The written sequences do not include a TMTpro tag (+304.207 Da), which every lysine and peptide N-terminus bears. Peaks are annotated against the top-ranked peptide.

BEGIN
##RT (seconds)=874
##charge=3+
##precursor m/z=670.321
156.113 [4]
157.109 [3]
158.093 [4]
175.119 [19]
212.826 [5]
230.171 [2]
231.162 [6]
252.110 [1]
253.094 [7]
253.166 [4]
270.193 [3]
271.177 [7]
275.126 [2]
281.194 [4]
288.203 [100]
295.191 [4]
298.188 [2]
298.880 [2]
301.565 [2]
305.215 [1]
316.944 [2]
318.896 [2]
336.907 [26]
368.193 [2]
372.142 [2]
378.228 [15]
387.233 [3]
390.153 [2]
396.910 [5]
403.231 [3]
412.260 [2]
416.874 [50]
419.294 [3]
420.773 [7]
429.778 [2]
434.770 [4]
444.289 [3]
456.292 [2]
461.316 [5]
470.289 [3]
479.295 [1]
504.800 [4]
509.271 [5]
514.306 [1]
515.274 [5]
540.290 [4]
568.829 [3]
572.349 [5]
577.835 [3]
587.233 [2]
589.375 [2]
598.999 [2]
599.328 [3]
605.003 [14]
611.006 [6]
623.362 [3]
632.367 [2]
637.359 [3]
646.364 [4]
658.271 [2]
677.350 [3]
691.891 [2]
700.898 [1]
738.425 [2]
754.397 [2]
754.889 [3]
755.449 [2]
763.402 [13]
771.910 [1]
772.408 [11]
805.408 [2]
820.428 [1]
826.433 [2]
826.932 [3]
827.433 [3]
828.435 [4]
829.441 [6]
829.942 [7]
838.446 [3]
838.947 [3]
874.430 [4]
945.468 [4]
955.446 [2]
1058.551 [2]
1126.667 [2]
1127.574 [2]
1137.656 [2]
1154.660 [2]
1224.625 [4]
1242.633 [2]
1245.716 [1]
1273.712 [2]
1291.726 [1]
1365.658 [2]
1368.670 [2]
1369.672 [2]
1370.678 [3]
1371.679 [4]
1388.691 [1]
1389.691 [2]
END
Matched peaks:
175.119 y1+ +R
288.203 y2+ +I
403.231 y3+ +D
540.290 y4+ +H
677.350 y5+ +H
805.408 y6+ +Q
461.316 b1+ +R
231.162 b1++
589.375 b2+ +Q
295.191 b2++
157.109 y1-H2O+
158.093 y1-NH3+
270.193 y2-H2O+
271.177 y2-NH3+
874.430 y7-H3PO4+
945.468 y8-H3PO4+
1058.551 y9-H3PO4+
572.349 b2-NH3+
755.449 b4-H3PO4+
378.228 b4-H3PO4++
434.770 b5-H3PO4++
470.289 b6-H3PO4++
1371.679 b9-H3PO4+
390.153 HHD internal
305.215 tag ion
Sequence: RQPS[Phospho]IAS[Phospho]QHHDIR (secure)
PTMs: phosphorylation on S4 and phosphorylation on S7; Formula: C72[13C]7H132N26[15N]2O29P2; Calculated monoisotopic mass: 2007.9366 Da; Backbone bonds with an ion: 8 of 12; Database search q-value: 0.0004; Neutral mass: 2007.941 Da

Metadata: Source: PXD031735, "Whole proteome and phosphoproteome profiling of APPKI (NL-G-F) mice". The sample derives from Mus musculus. Brain proteome and phosphoproteome of APP knock-in (NL-G-F) mice were profiled with TMT labelling and compared with wild type controls to understand molecular changes in amyloid pathology. The sample: material: brain. For digestion, trypsin was used. The fragmentation method was HCD, and the measurements were made on Q Exactive HF.